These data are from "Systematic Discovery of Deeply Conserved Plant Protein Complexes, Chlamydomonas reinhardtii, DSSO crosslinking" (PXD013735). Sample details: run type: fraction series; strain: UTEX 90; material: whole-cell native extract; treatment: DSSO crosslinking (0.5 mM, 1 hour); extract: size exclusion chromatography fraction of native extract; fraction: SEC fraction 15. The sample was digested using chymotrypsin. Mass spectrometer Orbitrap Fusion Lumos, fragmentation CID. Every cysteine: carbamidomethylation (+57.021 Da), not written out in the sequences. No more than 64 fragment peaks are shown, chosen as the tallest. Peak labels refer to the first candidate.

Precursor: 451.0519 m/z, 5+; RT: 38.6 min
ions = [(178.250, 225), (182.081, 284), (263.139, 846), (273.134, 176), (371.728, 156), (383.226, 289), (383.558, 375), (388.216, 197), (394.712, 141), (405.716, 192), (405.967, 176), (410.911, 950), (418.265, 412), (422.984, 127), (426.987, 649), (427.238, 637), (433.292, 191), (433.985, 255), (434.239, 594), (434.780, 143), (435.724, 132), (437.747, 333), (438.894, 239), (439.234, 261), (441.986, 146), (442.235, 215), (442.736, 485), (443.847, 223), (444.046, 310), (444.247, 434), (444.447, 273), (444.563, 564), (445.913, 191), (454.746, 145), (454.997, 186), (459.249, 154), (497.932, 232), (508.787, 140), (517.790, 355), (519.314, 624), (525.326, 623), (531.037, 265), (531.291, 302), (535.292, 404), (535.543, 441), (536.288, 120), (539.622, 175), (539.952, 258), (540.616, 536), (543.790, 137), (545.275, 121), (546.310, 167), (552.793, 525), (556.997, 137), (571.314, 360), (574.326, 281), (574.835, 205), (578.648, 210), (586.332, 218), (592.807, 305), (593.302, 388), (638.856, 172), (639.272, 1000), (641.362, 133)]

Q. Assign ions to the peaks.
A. 418.265 -> y4; 519.314 -> y5; 517.790 -> y9^2; 574.326 -> y10^2; 383.226 -> y10^3; 638.856 -> y11^2; 546.310 -> b4; 388.216 -> b7^2; 437.747 -> b8^2; 552.793 -> b10^2; 497.932 -> b13^3; 540.616 -> b14^3; 371.728 -> y7-18^2; 508.787 -> y9-18^2; 543.790 -> b10-18^2; 434.239 -> int(FKAS); 383.558 -> y10^3+i

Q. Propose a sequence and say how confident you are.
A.
1. RNFKASAVTELHHQLTASKL, 0.99

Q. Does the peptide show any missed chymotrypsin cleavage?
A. 3 missed, following F3, L11 and L15.

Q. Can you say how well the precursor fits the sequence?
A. theoretical_mz=451.0519; error=-0.1 ppm.

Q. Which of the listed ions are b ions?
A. b4, b7, b8, b10, b13 and b14.